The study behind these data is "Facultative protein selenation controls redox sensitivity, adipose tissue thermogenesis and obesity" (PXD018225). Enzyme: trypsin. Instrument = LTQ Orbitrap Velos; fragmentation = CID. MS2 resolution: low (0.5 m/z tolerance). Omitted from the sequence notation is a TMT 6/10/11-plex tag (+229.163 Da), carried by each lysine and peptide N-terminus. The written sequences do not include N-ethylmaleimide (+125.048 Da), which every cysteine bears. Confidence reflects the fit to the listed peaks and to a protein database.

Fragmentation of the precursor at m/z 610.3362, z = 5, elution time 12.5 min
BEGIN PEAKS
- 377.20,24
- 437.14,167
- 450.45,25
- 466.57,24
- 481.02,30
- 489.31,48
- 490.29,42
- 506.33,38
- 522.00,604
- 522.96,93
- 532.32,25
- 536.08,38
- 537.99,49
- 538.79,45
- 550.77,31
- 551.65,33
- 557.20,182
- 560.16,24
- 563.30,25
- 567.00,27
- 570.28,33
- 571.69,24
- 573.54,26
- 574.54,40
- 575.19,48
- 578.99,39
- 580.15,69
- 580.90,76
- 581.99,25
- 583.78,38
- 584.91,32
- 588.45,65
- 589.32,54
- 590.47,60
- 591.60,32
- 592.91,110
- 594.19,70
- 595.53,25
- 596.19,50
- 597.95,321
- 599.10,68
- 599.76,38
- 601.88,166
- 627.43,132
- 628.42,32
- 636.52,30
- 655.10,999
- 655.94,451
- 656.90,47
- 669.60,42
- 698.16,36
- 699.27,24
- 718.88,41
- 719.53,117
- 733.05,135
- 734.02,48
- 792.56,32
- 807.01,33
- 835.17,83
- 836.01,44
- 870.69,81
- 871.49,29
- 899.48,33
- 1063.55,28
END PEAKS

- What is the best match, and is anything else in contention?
  M[Oxidation]PGGPKPGGGPGM[Oxidation]GAPGGHPKPPHR
P(correct): 99%

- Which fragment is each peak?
  377.20 b1+ | 506.33 y4+ | 522.00 b6++ | 627.43 b9++ | 655.10 y10++ | 733.05 b12++ | 835.17 b14++ | 870.69 b15++

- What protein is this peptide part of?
  Splicing factor, proline- and glutamine-rich (Sfpq, Q8VIJ6), residues 204 to 228.

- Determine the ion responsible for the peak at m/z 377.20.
  The signal at m/z 377.20 is annotated b1+: the first residue (M), charge 1+.

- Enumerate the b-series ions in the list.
  b1, b6, b9, b12, b14 and b15.

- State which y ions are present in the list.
  y4 and y10.